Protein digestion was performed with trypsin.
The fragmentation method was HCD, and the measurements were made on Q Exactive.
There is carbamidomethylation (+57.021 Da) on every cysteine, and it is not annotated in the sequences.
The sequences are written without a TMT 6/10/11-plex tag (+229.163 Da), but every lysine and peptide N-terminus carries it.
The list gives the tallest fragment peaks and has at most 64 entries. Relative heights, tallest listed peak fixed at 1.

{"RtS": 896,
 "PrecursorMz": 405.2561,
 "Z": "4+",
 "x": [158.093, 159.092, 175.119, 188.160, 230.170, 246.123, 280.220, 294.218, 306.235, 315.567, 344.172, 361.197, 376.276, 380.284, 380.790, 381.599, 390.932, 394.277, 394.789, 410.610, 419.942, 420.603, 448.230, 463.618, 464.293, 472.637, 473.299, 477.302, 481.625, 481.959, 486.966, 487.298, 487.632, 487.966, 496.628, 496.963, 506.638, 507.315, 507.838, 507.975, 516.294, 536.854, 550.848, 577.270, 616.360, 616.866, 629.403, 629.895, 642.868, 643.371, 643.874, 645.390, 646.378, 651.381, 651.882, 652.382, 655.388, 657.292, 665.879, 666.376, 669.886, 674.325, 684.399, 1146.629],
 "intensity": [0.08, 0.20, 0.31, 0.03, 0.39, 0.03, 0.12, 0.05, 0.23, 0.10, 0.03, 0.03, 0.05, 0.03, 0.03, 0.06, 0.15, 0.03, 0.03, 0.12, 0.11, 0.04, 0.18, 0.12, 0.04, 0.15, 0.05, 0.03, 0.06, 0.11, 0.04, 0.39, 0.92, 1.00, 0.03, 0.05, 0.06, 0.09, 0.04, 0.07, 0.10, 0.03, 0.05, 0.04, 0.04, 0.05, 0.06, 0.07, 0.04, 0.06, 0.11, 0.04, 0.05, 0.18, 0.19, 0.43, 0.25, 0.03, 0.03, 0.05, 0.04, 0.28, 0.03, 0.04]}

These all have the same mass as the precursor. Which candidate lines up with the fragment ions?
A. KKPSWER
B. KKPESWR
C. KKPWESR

Pick B, KKPESWR. For the b and y ions, the match counts are 6 for A, 10 for B and 6 for C.

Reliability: near certain
Peak annotations: 158.093 y1-NH3, 159.092 immonium W, 175.119 y1, 230.170 intact tag, 294.218 b1^2, 315.567 b2^3, 344.172 y2-NH3, 361.197 y2, 390.932 b4^3, 419.942 b5^3, 448.230 y3, 516.294 y6^2, 577.270 y4, 657.292 y5-NH3, 674.325 y5